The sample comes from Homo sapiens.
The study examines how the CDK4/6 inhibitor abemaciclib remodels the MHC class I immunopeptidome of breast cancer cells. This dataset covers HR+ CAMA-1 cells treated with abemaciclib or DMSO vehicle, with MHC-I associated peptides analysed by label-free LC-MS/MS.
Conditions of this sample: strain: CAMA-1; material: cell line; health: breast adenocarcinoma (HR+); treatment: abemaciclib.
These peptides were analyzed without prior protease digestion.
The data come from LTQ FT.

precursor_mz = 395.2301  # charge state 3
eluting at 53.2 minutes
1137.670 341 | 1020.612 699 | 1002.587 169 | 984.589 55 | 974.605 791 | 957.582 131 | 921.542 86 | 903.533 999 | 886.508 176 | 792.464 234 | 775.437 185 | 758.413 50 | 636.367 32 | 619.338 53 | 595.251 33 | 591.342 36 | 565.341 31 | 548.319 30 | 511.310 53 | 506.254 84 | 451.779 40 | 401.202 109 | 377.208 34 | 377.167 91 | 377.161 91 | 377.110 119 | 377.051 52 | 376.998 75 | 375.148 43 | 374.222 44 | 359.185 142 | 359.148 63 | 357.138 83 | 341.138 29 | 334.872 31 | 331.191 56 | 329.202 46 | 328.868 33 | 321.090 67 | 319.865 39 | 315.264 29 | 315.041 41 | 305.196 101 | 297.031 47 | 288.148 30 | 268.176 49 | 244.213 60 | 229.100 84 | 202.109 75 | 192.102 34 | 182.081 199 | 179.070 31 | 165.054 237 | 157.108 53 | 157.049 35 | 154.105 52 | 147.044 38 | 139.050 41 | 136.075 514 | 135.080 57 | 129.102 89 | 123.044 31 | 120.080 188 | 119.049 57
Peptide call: RMAFLRKVY
Match confidence: secure, 99%
Monoisotopic mass: 1182.6696 Da; Share of listed intensity explained: 37%; Bond coverage: 7 of 8; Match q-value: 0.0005; Organism: Homo sapiens; Observed mass: 1182.668 Da
Fragment matches: 120.080 imm. F, 136.075 imm. Y, 182.081 y1, 288.148 b2, 331.191 a3, 359.185 b3, 506.254 b4, 548.319 y4-NH3, 565.341 y4, 591.342 a5, 619.338 b5, 758.413 b6-NH3, 775.437 b6, 886.508 b7-NH3, 903.533 b7, 984.589 b8-H2O